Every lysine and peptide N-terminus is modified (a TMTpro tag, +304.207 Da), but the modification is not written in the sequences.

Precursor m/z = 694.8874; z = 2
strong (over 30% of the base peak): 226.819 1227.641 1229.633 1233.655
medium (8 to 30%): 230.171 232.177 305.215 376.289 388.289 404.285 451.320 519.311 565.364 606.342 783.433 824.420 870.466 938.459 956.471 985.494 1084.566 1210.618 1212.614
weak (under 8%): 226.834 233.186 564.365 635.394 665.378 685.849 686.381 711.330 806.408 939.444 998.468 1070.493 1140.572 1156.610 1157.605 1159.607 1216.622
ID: VDSSMNK, 99%
Explained intensity: 37%
Cleavages seen: 5 of 6
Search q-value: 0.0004
Precursor neutral mass: 1387.760 Da
Order not fixed by the main ion series: S4-M5
Fragment annotation: b2 519.311 | y1 451.320 | y6 985.494 | y5 870.466 | b1 404.285 | y2 565.364 | whole tag 305.215 | b5 824.420 | y4 783.433 | a1 376.289 | b6 938.459 | b3 606.342 | b5-H2O 806.408 | precursor-NH3 2+ 686.381

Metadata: Cleavage enzyme: trypsin. Analysis was carried out on Orbitrap Fusion Lumos.